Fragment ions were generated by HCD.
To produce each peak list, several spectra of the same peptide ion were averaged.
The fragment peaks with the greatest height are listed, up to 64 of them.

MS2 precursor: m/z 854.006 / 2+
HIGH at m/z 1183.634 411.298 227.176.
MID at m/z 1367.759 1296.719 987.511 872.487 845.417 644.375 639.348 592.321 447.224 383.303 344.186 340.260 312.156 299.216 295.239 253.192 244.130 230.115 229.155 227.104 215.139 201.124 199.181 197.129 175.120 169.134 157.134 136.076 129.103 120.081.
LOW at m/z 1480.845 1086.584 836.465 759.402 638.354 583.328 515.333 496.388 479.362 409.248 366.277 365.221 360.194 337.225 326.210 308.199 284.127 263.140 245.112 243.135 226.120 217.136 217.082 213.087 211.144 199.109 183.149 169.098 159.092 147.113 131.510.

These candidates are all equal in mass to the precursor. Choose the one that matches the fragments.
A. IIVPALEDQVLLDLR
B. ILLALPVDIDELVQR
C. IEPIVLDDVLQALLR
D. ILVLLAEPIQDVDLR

B, which is ILLALPVDIDELVQR.

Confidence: 0.99
What each peak is: y10 = 1183.634, b2 = 227.176, b4 = 411.298, internal EL-CO = 215.139, b3 = 340.260, a2 = 199.181, a4 = 383.303, y5 = 644.375, y7 = 872.487, y1 = 175.120, y11 = 1296.719, internal PV-CO = 169.134, y8 = 987.511, internal PVD = 312.156, y12 = 1367.759, y10²⁺ = 592.321, internal PV = 197.129, y6 = 759.402, internal LP-CO = 183.149, internal LP = 211.144, y9 = 1086.584, y4 = 515.333, y13 = 1480.845, internal EL = 243.135